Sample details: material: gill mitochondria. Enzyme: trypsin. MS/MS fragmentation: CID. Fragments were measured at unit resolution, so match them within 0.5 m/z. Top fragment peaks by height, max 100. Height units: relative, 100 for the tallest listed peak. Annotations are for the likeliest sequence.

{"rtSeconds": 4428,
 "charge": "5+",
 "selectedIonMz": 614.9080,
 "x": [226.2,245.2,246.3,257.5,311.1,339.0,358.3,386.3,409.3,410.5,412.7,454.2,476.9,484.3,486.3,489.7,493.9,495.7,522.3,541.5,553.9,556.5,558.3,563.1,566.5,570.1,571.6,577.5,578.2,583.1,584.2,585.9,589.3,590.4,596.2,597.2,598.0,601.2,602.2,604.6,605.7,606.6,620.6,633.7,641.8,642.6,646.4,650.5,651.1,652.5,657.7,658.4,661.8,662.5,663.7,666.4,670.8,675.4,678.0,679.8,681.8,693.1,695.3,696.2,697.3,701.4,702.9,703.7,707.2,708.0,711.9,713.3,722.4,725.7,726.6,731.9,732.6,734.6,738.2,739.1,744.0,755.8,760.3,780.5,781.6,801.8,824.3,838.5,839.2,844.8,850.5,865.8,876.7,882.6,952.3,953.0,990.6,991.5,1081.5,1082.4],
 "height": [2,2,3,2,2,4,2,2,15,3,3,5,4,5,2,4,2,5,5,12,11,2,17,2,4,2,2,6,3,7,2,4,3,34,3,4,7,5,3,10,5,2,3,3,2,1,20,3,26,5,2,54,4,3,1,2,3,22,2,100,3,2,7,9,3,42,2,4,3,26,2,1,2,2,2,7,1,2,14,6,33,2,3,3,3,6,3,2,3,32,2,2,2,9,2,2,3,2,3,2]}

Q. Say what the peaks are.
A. 409.3 (y3+), 522.3 (y4+), 651.1 (y5+), 990.6 (y8+), 658.4 (y16+++), 701.4 (y17+++), 744.0 (y18+++), 601.2 (b5+), 454.2 (b4-H2O+), 696.2 (b6-H2O+), 541.5 (b9-H2O++), 410.5 (y3+ M+1), 602.2 (b5+ M+1), 991.5 (y8+ M+1)

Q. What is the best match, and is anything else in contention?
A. ENLDELKQELEMDEHKVPIEELYAR - 0.99